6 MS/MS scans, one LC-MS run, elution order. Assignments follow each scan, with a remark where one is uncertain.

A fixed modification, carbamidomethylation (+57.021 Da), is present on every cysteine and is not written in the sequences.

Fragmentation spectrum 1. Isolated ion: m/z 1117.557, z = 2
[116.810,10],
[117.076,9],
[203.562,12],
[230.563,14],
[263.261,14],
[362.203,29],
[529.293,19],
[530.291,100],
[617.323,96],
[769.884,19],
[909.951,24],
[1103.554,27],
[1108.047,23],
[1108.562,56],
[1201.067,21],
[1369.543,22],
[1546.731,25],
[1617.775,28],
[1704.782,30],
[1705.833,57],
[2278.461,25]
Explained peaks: {"362.203": "y4", "530.291": "y6", "617.323": "y7", "1103.554": "y11", "1546.731": "y15", "1617.775": "y16", "1704.782": "y17", "529.293": "b5", "1108.047": "p-H2O++", "1108.562": "p-NH3++"}
Leading candidate: LSSQISAGEEKWNSVSPASAGK isolated at M+1 [90%]
Calculated monoisotopic mass: 2232.1022 Da | Protein: Protein LYRIC (MTDH, Q86UE4) | Location: 293-314 | Order not shown by the fragments: L1-I5, G8-K11, W12-V15, P17-A18, S19-K22

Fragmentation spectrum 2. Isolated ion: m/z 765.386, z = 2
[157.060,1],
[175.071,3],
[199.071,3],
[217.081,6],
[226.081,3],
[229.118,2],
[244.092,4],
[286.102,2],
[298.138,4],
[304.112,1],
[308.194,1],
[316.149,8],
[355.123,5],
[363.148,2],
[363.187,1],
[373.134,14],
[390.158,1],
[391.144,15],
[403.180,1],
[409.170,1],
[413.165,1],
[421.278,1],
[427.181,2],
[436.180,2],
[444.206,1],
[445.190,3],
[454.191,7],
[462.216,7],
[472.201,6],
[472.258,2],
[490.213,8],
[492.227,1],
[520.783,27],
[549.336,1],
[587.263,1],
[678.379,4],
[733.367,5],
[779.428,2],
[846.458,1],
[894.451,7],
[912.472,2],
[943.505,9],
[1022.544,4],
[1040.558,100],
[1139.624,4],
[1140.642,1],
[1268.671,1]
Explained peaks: {"363.187": "y3", "492.227": "y4", "733.367": "y6", "846.458": "y7", "943.505": "y8", "472.258": "y8++", "1040.558": "y9", "520.783": "y9++", "1139.624": "y10", "1268.671": "y11", "175.071": "b2", "391.144": "b4", "490.213": "b5", "587.263": "b6", "1022.544": "y9-H2O", "157.060": "b2-H2O", "244.092": "b3-H2O", "373.134": "b4-H2O", "472.201": "b5-H2O", "363.148": "a4", "462.216": "a5", "199.071": "int(SQ[Deamidated]-H2O)", "217.081": "int(SQ[Deamidated])", "229.118": "int(Q[Deamidated]V)", "286.102": "int(SSQ[Deamidated]-H2O)", "298.138": "int(SQ[Deamidated]V-H2O)", "304.112": "int(SSQ[Deamidated])", "308.194": "int(PPI)", "316.149": "int(SQ[Deamidated]V)", "403.180": "int(SSQ[Deamidated]V)", "421.278": "int(PPIL)", "549.336": "int(PPILQ)", "678.379": "int(PPILQE)"}
Leading candidate: SSSQ[Deamidated]VPPILQETDK [99%]
Calculated monoisotopic mass: 1528.7621 Da | Protein: Protein LYRIC (MTDH, Q86UE4) | Location: 532-545 | Order not shown by the fragments: L9-Q10, T12-K14

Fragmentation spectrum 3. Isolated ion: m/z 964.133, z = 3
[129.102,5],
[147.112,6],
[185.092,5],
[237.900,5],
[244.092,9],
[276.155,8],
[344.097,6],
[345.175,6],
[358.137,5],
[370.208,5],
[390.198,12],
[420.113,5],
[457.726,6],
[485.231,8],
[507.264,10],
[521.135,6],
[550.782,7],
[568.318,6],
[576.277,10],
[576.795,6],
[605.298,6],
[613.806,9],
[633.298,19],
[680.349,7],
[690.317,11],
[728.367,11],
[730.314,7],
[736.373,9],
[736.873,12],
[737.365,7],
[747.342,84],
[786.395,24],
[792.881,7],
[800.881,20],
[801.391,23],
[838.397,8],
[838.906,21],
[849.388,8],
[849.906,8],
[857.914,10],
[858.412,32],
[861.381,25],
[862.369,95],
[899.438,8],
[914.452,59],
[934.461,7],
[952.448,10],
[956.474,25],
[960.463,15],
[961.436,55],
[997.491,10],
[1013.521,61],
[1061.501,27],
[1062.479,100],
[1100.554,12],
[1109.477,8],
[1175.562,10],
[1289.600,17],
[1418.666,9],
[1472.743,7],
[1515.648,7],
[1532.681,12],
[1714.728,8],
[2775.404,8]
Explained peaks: {"147.112": "y1", "276.155": "y2", "390.198": "y3", "576.277": "y4", "633.298": "y5", "690.317": "y6", "747.342": "y7", "861.381": "y8", "960.463": "y9", "1061.501": "y10", "680.349": "b14++", "737.365": "b15++", "129.102": "y1-H2O", "730.314": "y7-NH3", "997.491": "b10-H2O", "728.367": "b15-H2O++", "792.881": "b16-H2O++", "849.906": "b17-H2O++", "345.175": "int(SSGL)", "358.137": "int(NEN)"}
Leading candidate: [Acetyl]-SGKGDSTLQVSSGLNENLTVNGGGWNEK [85%]
Calculated monoisotopic mass: 2889.3741 Da | Protein: Protein LYRIC (MTDH, Q86UE4) | Location: 262-289 | Order not shown by the fragments: S1-L14, E16-L18

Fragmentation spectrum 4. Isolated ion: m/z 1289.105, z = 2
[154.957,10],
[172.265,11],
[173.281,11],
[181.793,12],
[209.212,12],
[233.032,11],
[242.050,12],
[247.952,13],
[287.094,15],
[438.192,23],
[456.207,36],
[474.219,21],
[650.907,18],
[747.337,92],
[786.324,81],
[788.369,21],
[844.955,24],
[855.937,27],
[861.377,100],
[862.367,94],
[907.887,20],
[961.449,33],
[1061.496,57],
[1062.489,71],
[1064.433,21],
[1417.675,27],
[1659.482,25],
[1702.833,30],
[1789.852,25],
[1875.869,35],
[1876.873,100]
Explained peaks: {"747.337": "y7", "862.367": "y8", "961.449": "y9", "1062.489": "y10", "1702.833": "y16", "1789.852": "y17", "1876.873": "y18", "474.219": "b5", "788.369": "b8", "456.207": "b5-H2O"}
Leading candidate: GDSTLQVSSGLNENLTVN[Deamidated]GGGWNEK [80%]; or GDSTLQVSSGLN[Deamidated]ENLTVNGGGWNEK [10%]
Protein: Protein LYRIC (MTDH, Q86UE4) | Location: 265-289

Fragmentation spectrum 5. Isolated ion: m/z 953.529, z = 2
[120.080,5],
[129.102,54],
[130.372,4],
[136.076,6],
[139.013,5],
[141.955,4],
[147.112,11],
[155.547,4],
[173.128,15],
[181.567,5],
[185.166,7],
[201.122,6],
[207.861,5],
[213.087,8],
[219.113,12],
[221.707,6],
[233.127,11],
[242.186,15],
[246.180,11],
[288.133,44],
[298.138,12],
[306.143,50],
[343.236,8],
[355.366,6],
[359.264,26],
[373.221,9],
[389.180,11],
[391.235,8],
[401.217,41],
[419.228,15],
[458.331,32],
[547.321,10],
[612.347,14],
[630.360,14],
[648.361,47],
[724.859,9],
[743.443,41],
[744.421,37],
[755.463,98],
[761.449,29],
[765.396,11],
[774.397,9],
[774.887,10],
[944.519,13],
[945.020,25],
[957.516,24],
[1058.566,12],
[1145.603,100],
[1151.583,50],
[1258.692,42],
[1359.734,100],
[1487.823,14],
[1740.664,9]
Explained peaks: {"147.112": "y1", "246.180": "y2", "359.264": "y3", "458.331": "y4", "755.463": "y7", "957.516": "y9", "1058.566": "y10", "1145.603": "y11", "1258.692": "y12", "1359.734": "y13", "1487.823": "y14", "744.421": "y14++", "219.113": "b2", "306.143": "b3", "419.228": "b4", "547.321": "b5", "648.361": "b6", "761.449": "b7", "1151.583": "b11", "724.859": "b14++", "774.397": "b15++", "129.102": "y1-H2O", "288.133": "b3-H2O", "401.217": "b4-H2O", "630.360": "b6-H2O", "743.443": "b7-H2O", "765.396": "b15-H2O++", "391.235": "a4", "944.519": "p-H2O++", "945.020": "p-NH3++", "173.128": "int(SL-CO)", "201.122": "int(SL)", "213.087": "int(DP)", "242.186": "int(LK)", "298.138": "int(PAE)", "120.080": "imm(F)"}
Leading candidate: AFSLKTISTSDPAEVLVK [99%]
Calculated monoisotopic mass: 1905.0459 Da | Protein: Protein LYRIC (MTDH, Q86UE4) | Location: 487-504 | Order not shown by the fragments: A1-F2, S10-D11, P12-E14

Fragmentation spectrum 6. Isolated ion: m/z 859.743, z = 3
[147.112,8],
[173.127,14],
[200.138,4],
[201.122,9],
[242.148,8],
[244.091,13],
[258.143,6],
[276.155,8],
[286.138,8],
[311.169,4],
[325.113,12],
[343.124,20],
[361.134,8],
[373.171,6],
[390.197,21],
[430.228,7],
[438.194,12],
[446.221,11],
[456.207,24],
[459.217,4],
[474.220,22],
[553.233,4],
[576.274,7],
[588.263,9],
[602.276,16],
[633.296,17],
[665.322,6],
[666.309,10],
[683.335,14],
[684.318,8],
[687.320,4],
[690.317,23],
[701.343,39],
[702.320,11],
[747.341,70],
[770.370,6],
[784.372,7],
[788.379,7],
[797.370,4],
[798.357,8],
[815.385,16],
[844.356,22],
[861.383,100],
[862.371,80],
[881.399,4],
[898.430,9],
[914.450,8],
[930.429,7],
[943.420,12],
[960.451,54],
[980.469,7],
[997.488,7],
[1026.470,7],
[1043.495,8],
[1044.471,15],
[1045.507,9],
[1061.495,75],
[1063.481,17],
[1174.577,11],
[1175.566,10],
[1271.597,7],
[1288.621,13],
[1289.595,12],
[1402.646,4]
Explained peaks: {"147.112": "y1", "276.155": "y2", "390.197": "y3", "576.274": "y4", "633.296": "y5", "690.317": "y6", "747.341": "y7", "861.383": "y8", "960.451": "y9", "1061.495": "y10", "1174.577": "y11", "361.134": "b4", "474.220": "b5", "602.276": "b6", "701.343": "b7", "788.379": "b8", "1045.507": "b11", "1402.646": "b14", "258.143": "y2-H2O", "373.171": "y3-NH3", "844.356": "y8-NH3", "943.420": "y9-NH3", "1043.495": "y10-H2O", "1044.471": "y10-NH3", "343.124": "b4-H2O", "456.207": "b5-H2O", "683.335": "b7-H2O", "684.318": "b7-NH3", "770.370": "b8-H2O", "446.221": "a5", "173.127": "int(TV-CO)", "201.122": "int(TV)", "242.148": "int(LQ)", "244.091": "int(NE)", "430.228": "int(STLQ)"}
Leading candidate: GDSTLQVSSGLNENLTVNGGGWNEK isolated at M+1 [85%]
Calculated monoisotopic mass: 2575.2150 Da | Protein: Protein LYRIC (MTDH, Q86UE4) | Location: 265-289 | Order not shown by the fragments: G1-T4, S9-L11, N12-N14

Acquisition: The sample originates from Homo sapiens. Proteins were subjected to digestion with trypsin. Fragmented using HCD.